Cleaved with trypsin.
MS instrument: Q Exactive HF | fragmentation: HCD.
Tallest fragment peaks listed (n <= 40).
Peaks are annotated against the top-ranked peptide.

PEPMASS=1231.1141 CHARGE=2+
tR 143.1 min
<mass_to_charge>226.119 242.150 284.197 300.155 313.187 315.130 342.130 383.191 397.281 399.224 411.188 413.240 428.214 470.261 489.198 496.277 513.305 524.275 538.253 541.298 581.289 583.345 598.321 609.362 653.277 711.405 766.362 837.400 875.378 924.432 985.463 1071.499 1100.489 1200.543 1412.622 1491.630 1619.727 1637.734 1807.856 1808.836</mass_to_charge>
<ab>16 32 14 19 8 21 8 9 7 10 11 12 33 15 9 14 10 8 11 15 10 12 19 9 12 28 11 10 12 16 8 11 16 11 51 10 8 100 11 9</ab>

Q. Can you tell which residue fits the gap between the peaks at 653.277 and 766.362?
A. Measured gap 113.085 versus residue mass 113.084: a match to leucine or isoleucine (L/I).

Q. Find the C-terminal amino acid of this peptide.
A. Lysine, i.e. K.

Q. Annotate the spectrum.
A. y4 (538.253) | y5 +D (653.277) | y6 +L (766.362) | y7 +A (837.400) | y8 +S (924.432) | y9 +F (1071.499) | y10 +E (1200.543) | y12 +PD (1412.622) | y14 +PQ (1637.734) | b2 +LQ (242.150) | b3 +A (313.187) | b4 +D (428.214) | b5 +I (541.298) | b7 +LG (711.405) | y14-H2O (1619.727) | b4-NH3 (411.188) | b5-NH3 (524.275) | a5 (513.305) | int. PQ (226.119) | int. ILG (284.197) | int. ADI (300.155) | int. QAD (315.130) | int. PDE (342.130) | int. ILGI (397.281) | int. DILG (399.224) | int. ADIL (413.240) | int. PDEF (489.198)

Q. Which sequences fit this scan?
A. LQADILGIPQPDEFSALDFEDK
Chance of being right: 99%
Close rivals: none

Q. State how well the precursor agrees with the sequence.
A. The m/z calculates to 1231.1103, so the error is +3.1 ppm.

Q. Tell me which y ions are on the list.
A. y4, y5, y6, y7, y8, y9, y10, y12 and y14.

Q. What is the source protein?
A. Zinc metalloproteinase nas-34 (hch-1, Q21059, Caenorhabditis elegans), residues 51 to 72.